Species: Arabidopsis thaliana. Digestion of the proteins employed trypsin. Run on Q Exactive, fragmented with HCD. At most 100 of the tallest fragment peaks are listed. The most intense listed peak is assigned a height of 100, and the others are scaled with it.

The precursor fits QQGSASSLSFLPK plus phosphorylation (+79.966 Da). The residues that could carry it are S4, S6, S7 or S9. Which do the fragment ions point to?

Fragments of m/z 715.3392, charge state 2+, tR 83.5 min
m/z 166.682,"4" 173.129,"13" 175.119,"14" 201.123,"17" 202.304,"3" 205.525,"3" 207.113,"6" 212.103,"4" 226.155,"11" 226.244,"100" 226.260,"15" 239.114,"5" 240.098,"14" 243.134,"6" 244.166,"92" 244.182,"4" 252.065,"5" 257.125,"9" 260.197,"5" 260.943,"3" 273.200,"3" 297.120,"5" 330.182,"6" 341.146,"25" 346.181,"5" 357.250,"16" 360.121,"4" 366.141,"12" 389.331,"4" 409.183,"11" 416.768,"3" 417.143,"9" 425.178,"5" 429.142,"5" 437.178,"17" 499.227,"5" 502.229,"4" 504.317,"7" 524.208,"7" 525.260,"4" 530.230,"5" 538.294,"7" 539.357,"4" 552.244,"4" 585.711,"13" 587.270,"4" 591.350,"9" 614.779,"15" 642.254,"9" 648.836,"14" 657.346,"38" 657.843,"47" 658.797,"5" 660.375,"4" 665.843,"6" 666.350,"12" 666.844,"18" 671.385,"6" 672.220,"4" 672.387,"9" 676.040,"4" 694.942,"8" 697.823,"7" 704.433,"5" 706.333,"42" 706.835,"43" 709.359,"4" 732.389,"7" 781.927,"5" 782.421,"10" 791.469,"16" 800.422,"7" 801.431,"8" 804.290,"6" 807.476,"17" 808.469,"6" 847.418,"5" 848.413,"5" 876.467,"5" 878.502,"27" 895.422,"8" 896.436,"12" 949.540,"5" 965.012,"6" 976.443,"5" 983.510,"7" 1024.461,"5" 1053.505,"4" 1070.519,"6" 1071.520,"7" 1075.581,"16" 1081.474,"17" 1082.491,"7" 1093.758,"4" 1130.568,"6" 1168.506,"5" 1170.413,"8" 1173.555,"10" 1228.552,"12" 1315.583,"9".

Supporting ion data: y8 at 878.502 and y9 at 949.540. Fit: S4, not S6. S4 fits y7 at 791.469, y8 at 878.502 and y9 at 949.540; the alternative, S7, fails to. Modification at S4 explains y5 at 591.350, y7 at 791.469 and y8 at 878.502; modification at S9 does not. The modified site is S4, giving QQGS(+79.97)ASSLSFLPK.

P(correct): 99%
Interpreted peaks:
| m/z | ion |
|---|---|
| 244.166 | y2 +PK |
| 357.250 | y3 +L |
| 504.317 | y4 +F |
| 591.350 | y5 +S |
| 704.433 | y6 +L |
| 791.469 | y7 +S |
| 878.502 | y8 +S |
| 949.540 | y9 +A |
| 1173.555 | y11 +GS(+79.97) |
| 257.125 | b2 +QQ |
| 226.155 | y2-H2O |
| 1075.581 | y11-H3PO4 |
| 538.294 | y11-H3PO4(2+) |
| 239.114 | b2-H2O |
| 240.098 | b2-NH3 |
| 297.120 | b3-NH3 |
| 1168.506 | b11-H2O |
| 666.350 | p-H3PO4(2+) |
| 706.333 | p-H2O(2+) |
| 706.835 | p-H2O(2+) isotope |